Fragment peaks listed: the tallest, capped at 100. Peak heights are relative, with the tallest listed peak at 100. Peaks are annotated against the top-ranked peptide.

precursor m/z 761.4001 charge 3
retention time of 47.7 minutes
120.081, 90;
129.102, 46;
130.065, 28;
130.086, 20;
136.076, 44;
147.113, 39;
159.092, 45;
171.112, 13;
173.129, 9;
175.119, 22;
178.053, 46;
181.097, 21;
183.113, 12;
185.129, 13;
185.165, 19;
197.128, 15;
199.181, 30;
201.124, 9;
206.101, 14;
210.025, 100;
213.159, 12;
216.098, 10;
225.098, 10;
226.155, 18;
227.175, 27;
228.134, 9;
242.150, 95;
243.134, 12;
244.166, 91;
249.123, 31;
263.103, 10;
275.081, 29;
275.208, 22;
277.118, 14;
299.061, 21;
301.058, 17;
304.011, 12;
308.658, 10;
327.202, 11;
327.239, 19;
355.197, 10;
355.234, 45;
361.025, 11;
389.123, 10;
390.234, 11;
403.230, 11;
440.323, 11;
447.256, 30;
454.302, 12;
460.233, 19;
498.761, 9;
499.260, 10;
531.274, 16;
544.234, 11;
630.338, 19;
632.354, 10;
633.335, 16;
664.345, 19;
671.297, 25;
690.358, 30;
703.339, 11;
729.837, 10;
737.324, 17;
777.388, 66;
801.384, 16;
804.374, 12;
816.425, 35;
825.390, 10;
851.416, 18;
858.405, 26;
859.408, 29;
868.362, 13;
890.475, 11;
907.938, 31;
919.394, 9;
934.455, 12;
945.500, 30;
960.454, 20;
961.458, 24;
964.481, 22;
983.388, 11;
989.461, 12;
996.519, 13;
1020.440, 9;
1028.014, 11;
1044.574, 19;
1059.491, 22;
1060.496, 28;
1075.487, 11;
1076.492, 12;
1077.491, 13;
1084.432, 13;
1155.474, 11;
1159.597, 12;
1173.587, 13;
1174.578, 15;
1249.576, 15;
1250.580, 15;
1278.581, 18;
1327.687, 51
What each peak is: 147.113 y1 +K, 275.208 y2 +K, 390.234 y3 +D, 945.500 y8, 1044.574 y9 +V, 1159.597 y10 +D, 1327.687 y12 +PA, 664.345 y12^2, 801.384 y14^2 +C(cam)N, 858.405 y15^2 +N, 907.938 y16^2 +V, 964.481 y17^2 +L, 242.150 b3 +GAI, 355.234 b4 +L, 129.102 y1-H2O, 130.086 y1-NH3, 327.239 a4, 327.202 internal LVN, 389.123 internal NC(cam)N
Possible identities:
* GAILLVNC(cam)NPADVGQQLEDKK (99%)
Modifications: carbamidomethylation on C8
Calculated monoisotopic mass: 2281.1736 Da
Mass error: +2.1 ppm
Intensity explained: 25%
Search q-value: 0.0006
Source protein: Inactive protein-arginine deiminase type-6 (PADI6, Q6TGC4)
Protein's organism: Homo sapiens
Cleavage: one end was not made by the enzyme
Order taken from the database: G1-I3, C8-N9, P10-A11, G14-E18

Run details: Sample source (organism): Homo sapiens. Sample conditions: material: oocyte (single cell); time: metaphase II; treatment: in vitro maturation. enzyme=trypsin. Instrument used: Q Exactive HF. Fragmentation used: HCD.